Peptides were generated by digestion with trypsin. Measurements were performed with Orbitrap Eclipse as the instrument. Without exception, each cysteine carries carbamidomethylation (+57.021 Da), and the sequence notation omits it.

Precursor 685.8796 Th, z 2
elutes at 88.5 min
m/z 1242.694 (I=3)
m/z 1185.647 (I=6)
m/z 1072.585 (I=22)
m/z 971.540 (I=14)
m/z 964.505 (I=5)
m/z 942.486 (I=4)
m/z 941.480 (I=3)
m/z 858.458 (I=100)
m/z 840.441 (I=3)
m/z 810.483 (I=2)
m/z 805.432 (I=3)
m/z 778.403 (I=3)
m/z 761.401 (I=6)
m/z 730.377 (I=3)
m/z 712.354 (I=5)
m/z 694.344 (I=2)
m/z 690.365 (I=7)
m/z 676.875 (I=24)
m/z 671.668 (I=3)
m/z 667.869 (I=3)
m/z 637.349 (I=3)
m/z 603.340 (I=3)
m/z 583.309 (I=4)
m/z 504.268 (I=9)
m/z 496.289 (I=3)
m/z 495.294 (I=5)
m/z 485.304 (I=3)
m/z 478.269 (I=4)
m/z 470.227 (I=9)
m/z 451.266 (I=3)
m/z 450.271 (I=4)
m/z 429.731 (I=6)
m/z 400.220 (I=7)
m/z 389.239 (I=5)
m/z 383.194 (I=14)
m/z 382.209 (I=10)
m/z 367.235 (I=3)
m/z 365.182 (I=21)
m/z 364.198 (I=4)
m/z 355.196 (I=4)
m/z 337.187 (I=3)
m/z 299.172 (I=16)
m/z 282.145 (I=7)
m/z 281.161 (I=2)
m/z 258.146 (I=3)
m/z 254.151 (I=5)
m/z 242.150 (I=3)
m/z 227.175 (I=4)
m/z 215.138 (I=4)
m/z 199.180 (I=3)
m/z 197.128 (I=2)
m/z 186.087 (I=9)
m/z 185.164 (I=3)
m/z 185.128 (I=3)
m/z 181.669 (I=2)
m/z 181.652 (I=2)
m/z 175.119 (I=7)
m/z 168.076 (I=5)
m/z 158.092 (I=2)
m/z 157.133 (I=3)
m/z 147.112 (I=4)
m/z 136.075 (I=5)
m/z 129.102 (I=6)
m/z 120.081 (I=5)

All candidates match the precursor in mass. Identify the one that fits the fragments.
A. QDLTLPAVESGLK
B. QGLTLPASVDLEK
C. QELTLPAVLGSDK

It is B, QGLTLPASVDLEK. Matched b and y ions: 2 for A, 14 for B and 3 for C.

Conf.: 99%
Assigned peaks:
- y8, 858.458
- p-H2O 2+, 676.875
- y10, 1072.585
- b3, 299.172
- y9, 971.540
- b4-NH3, 383.194
- b4-H2O, 382.209
- b2, 186.087
- internal PASVD, 470.227
- y4, 504.268
- y6, 690.365
- b3-NH3, 282.145
- b4, 400.220
- y1-H2O, 129.102
- y8 2+, 429.731
- y7, 761.401
- b5-H2O, 495.294
- b10-H2O, 964.505
- y3, 389.239
- b2-H2O, 168.076
- internal PASVDL, 583.309
- y1, 147.112
- internal LT, 215.138
- internal PASV, 355.196
- y8-H2O, 840.441
- y5, 603.340
- y12, 1242.694
- y2-H2O, 258.146
- b3-H2O, 281.161
- a2, 158.092
- internal LT-H2O, 197.128